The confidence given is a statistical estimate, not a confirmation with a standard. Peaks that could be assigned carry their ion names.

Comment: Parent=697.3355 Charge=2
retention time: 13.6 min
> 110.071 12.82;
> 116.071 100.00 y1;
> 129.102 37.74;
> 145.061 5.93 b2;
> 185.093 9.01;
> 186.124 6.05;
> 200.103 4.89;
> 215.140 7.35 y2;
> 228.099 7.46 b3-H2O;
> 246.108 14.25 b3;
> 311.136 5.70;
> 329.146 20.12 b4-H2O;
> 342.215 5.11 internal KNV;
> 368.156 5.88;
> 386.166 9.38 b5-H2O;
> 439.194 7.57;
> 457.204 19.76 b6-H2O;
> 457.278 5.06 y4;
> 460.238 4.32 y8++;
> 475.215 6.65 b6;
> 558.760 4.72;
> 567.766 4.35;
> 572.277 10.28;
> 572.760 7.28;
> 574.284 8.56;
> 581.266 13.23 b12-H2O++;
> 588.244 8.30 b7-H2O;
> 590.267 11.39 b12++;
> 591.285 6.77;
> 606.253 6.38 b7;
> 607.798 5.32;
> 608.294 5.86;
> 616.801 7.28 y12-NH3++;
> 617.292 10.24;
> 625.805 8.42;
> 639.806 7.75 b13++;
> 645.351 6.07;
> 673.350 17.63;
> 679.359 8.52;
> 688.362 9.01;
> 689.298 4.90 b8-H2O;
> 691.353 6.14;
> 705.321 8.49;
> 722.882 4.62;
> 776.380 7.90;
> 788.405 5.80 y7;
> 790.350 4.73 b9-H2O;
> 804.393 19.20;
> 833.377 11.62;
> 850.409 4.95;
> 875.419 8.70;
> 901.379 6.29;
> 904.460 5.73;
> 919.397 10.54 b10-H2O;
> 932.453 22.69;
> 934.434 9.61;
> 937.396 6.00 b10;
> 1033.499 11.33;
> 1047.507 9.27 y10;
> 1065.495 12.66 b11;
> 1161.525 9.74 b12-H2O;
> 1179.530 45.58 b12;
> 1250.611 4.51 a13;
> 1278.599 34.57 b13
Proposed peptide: SGTTGAMTTEKNVP - 0.99
Modified residues: none
Formula: C56H96N16O23S
Explained intensity: 55%
Protein match: Lipoprotein (Amuc_0481, B2UNU9)
Species: Akkermansia muciniphila

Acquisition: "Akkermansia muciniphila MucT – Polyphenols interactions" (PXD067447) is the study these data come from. The sample was prepared from Akkermansia muciniphila ATCC BAA-835. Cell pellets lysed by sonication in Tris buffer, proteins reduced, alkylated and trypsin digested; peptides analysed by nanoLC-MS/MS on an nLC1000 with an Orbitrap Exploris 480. Experimental condition: strain: MucT (ATCC BAA-835); material: cells; medium: basal medium; treatment: vehicle control; time: 21 h. enzyme=trypsin. Measured on Orbitrap Exploris 480 (HCD).